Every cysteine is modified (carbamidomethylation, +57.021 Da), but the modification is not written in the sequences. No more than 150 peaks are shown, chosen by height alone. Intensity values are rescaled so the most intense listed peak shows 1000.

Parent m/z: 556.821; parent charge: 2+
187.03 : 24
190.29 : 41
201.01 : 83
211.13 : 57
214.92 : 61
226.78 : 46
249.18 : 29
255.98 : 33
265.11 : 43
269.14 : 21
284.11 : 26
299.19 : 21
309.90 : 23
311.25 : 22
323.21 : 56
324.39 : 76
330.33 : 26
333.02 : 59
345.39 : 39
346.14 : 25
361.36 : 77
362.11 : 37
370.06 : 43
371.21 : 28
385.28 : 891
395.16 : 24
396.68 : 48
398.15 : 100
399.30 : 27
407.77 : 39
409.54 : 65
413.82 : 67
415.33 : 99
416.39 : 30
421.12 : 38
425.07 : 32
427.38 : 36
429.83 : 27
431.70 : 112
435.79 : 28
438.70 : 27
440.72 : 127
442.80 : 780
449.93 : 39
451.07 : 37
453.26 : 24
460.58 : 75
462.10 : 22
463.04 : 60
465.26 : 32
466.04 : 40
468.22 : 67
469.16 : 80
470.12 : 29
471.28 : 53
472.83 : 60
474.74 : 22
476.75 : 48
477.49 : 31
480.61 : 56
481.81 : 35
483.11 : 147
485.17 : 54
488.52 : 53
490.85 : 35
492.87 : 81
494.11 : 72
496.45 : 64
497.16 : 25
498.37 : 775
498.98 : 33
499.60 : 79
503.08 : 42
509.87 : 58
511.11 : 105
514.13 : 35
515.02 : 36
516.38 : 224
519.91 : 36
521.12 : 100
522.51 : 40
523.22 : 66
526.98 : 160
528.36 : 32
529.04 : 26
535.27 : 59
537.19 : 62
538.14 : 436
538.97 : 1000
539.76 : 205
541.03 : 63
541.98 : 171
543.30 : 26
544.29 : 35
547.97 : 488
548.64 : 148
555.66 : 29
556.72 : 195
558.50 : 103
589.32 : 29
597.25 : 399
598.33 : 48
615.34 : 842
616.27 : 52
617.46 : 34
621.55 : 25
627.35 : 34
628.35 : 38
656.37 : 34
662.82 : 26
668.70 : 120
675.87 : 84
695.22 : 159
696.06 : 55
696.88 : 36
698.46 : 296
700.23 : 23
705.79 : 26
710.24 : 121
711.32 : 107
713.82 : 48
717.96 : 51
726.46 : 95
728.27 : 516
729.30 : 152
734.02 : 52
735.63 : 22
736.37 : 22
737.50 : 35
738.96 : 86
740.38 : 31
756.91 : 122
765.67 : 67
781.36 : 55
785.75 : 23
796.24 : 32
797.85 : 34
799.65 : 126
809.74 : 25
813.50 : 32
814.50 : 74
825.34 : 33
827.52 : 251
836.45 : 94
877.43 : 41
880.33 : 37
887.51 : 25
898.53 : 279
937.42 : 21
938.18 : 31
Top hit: DVAETVLPLR
Probability: 99%
Mods: none; Bonds covered: 6 of 9; Protein: Post-transcriptional regulator MKT1 (MKT1, Q587E3); Location: 393-402; Measured neutral mass: 1111.627 Da
Ions assigned: 385.28 (y3) | 615.34 (b6) | 498.37 (y4) | 728.27 (b7) | 547.97 (precursor-H2O++) | 597.25 (y5 or b6-H2O) | 698.46 (y6) | 898.53 (y8) | 827.52 (y7) | 516.38 (b5) | 729.30 (b7 isotope) | 415.33 (b4) | 616.27 (b6 isotope) | 416.39 (b4 isotope)

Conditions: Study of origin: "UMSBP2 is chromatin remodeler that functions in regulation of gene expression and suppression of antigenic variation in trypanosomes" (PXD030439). Organism: Trypanosoma brucei. Sample details: material: cell lysate; treatment: affinity pull-down with TbUMSBP2 bait; extract: high-salt eluate, SDS-PAGE gel band, tryptic digest. Digestion protease: trypsin. Tandem mass spectra were obtained on LTQ Orbitrap by means of CID fragmentation. The fragment scans are low resolution (about ±0.5 m/z).